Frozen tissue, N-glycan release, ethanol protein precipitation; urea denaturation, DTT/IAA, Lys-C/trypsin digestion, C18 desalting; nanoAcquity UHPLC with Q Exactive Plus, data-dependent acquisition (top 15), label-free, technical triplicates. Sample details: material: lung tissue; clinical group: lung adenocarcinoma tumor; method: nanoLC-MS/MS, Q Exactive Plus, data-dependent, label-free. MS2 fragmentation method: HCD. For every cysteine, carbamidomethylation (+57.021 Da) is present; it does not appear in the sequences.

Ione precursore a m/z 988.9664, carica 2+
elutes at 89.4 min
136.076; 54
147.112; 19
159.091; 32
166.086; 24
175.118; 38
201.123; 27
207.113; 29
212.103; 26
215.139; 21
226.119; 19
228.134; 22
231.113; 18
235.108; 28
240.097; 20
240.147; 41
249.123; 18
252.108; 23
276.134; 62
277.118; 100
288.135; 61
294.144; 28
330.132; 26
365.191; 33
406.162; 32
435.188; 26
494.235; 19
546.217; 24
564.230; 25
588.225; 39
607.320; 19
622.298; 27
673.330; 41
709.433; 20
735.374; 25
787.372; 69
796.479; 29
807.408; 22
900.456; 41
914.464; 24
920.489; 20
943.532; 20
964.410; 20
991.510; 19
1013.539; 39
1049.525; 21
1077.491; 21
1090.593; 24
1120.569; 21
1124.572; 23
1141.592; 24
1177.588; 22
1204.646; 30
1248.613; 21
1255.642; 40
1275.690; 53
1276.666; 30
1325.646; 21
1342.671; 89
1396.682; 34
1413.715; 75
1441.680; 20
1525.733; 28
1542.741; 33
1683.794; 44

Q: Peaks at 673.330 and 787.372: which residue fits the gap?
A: The spacing comes out at 114.042. That corresponds to asparagine (N), residue mass 114.043.

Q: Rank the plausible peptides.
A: ASFEEASNQLINHIEQF (confidence 99%)

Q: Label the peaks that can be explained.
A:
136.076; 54 ?
147.112; 19 ?
159.091; 32 ?
166.086; 24 y1+
175.118; 38 ?
201.123; 27 ?
207.113; 29 internal SF-CO
212.103; 26 ?
215.139; 21 ?
226.119; 19 ?
228.134; 22 internal IN
231.113; 18 ?
235.108; 28 internal SF
240.097; 20 ?
240.147; 41 ?
249.123; 18 ?
252.108; 23 internal NH
276.134; 62 y2-H2O+
277.118; 100 y2-NH3+
288.135; 61 b3-H2O+
294.144; 28 y2+
330.132; 26 internal EEA
365.191; 33 internal INH
406.162; 32 y3-NH3+
435.188; 26 b4+
494.235; 19 internal NHIE
546.217; 24 b5-H2O+
564.230; 25 b5+
588.225; 39 ?
607.320; 19 ?
622.298; 27 ?
673.330; 41 y5+
709.433; 20 ?
735.374; 25 ?
787.372; 69 y6+
796.479; 29 ?
807.408; 22 ?
900.456; 41 y7+
914.464; 24 ?
920.489; 20 ?
943.532; 20 ?
964.410; 20 b9+
991.510; 19 ?
1013.539; 39 y8+
1049.525; 21 ?
1077.491; 21 b10+
1090.593; 24 ?
1120.569; 21 ?
1124.572; 23 y9-NH3+
1141.592; 24 y9+
1177.588; 22 ?
1204.646; 30 ?
1248.613; 21 ?
1255.642; 40 y10+
1275.690; 53 ?
1276.666; 30 ?
1325.646; 21 y11-NH3+
1342.671; 89 y11+
1396.682; 34 y12-NH3+
1413.715; 75 y12+
1441.680; 20 b13+
1525.733; 28 y13-NH3+
1542.741; 33 y13+
1683.794; 44 b15+

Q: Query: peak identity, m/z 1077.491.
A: Ion: b10+. m/z: 1077.491. Corresponds to the first 10 residues (ASFEEASNQL), charge 1+.

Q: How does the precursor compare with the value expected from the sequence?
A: -4.7 ppm, based on a calculated m/z of 988.9711.

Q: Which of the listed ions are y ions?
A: y1, y2, y5, y6, y7, y8, y9, y10, y11, y12 and y13.

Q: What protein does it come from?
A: X-ray repair cross-complementing protein 5 (XRCC5, P13010), residues 607 to 623.